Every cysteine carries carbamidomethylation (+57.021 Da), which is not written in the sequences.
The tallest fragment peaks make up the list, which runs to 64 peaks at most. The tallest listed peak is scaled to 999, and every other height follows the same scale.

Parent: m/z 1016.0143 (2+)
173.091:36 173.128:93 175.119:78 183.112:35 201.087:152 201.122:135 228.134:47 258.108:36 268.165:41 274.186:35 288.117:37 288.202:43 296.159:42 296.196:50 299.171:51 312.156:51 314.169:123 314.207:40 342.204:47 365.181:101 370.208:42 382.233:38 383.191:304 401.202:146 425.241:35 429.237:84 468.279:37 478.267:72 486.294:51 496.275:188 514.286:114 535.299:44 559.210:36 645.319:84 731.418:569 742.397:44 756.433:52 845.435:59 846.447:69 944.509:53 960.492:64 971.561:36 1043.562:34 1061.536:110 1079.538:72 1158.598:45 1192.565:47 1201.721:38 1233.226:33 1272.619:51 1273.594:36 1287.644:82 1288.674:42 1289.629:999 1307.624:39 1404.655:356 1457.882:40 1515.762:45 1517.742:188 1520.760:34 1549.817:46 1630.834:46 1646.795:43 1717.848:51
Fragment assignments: a(2) (173.091); int. IS-CO (173.128); y(1) (175.119); int. IS-H2O (183.112); b(2) (201.087); int. IS (201.122); y(2) (274.186); b(3)-H2O (296.159); int. ISL-H2O (296.196); int. DPV (312.156); b(3) (314.169); int. ISL (314.207); int. LLD (342.204); b(4)-H2O (383.191); b(4) (401.202); int. SLLD (429.237); a(5) (486.294); b(5)-H2O (496.275); b(5) (514.286); y(4) (535.299); y(11)++ (645.319); y(6) (731.418); b(7) (742.397); y(7) (846.447); y(8) (960.492); y(9) (1061.536); y(11) (1289.629); y(12) (1404.655); y(13) (1517.742); y(14) (1630.834); y(15) (1717.848)
Assignment: EAISLLDPMTNDPVNFVR - very high, 99%
PTMs: none
Chemical formula: C89H143N23O29S
Theoretical neutral mass: 2030.0143 Da
Intensity explained: 74%
Protein match: 26S proteasome non-ATPase regulatory subunit 1 (100114985, A0A7M7LUF2)
Neutral mass: 2030.014 Da

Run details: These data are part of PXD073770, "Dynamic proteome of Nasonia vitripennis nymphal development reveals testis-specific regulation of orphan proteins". The specimen is from Nasonia vitripennis. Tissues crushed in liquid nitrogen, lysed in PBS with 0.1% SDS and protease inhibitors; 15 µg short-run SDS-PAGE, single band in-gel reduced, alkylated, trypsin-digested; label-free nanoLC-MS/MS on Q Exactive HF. The proteins underwent trypsin digestion. Which instrument? Q Exactive HF.